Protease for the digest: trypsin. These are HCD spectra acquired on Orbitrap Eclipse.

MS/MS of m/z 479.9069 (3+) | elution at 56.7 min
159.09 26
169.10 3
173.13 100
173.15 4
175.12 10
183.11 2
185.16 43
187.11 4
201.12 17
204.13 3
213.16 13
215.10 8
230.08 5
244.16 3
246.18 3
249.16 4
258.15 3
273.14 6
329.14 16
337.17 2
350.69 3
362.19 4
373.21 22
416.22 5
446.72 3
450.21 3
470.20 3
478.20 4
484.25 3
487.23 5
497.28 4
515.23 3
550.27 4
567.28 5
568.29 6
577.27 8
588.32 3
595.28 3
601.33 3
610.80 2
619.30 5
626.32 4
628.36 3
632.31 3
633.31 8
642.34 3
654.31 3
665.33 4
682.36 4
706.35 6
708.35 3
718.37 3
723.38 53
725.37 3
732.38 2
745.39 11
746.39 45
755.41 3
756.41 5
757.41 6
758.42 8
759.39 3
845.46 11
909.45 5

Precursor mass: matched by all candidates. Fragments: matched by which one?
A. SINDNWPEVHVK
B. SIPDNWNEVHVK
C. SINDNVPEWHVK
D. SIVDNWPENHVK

Answer: D
The matched b and y ions number 3 for A, 3 for B, 3 for C and 8 for D.

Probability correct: 99%
Peaks accounted for: 246.18 y2; 497.28 y4; 626.32 y5; 723.38 y6; 362.19 y6^2; 909.45 y7; 619.30 y10^2; 201.12 b2; 706.35 y6-NH3; 446.72 y7-NH3^2; 183.11 b2-H2O; 173.13 a2; 185.16 internal IV-CO; 187.11 internal VD-CO; 213.16 internal IV; 215.10 internal VD; 230.08 internal DN; 329.14 internal VDN; 478.20 internal PENH; 577.27 internal PENHV; 159.09 W immonium